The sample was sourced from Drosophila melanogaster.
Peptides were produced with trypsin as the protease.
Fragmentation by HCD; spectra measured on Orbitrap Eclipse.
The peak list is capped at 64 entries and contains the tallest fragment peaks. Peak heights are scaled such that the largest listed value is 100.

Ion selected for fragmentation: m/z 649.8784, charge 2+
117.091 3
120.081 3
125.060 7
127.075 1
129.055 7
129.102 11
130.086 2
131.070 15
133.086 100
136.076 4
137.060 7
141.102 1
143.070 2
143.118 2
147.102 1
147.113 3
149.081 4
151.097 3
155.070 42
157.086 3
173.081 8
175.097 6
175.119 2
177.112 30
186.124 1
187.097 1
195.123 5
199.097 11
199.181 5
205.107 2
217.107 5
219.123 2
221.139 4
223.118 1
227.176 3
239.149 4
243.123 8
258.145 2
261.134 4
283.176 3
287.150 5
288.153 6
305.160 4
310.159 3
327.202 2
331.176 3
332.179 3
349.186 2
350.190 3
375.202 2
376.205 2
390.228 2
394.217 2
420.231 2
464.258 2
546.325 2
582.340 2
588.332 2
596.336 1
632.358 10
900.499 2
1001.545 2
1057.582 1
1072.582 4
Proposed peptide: LLATK[Biotin]GTLQK, 20% / LLATK[Biotin]GTIQK, 20% / something else, 60%
Mass alone cannot separate the I and L versions.
Marked peaks (first sequence): 129.10 is y1-H2O, 199.18 is a2, 1072.58 is y8, 147.11 is y1, 227.18 is b2, 546.33 is y5, 1001.55 is y7, 130.09 is y1-NH3, 900.50 is y6, 258.15 is y2-NH3